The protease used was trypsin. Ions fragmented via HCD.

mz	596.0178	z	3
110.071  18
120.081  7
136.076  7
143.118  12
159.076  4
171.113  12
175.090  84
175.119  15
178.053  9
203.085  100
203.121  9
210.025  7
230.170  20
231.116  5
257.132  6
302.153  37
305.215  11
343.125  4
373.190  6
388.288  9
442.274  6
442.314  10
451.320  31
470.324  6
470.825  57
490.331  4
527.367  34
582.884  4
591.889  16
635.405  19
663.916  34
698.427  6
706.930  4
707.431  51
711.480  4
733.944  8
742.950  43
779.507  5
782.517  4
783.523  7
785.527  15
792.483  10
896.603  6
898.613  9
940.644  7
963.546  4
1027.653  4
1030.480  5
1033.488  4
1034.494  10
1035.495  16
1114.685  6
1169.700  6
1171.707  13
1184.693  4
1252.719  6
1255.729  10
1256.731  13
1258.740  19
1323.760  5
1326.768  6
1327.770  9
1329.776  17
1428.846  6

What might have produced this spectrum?
AMVASGSELGK(tmtpro)K(tmtpro)
Confidence in the match: secure, 99%
Competing matches: none

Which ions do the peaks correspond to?
143.118: int(VA-CO), 159.076: int(AS), 171.113: int(VA), 175.090: a2, 203.085: b2, 203.121: int(MV-CO), 231.116: int(MV), 302.153: b3, 305.215: whole tag, 373.190: b4, 442.314: y2^2, 451.320: y1, 470.825: y3^2, 490.331: int(GK(tmtpro)), 527.367: y4^2, 582.884: y5-H2O^2, 591.889: y5^2, 635.405: y6^2, 663.916: y7^2, 698.427: y8-H2O^2, 707.431: y8^2, 733.944: y9-H2O^2, 742.950: y9^2, 792.483: y10^2, 940.644: y3

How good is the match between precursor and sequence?
That is an error of 0.0 ppm, since the calculated m/z is 596.0178.

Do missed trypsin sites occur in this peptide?
It contains 1, located after K11.

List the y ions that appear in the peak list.
y1, y2, y3, y4, y5, y6, y7, y8, y9 and y10.

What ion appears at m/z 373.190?
m/z 373.190 is assigned as b4, that is, the first 4 residues (AMVA), charge 1+.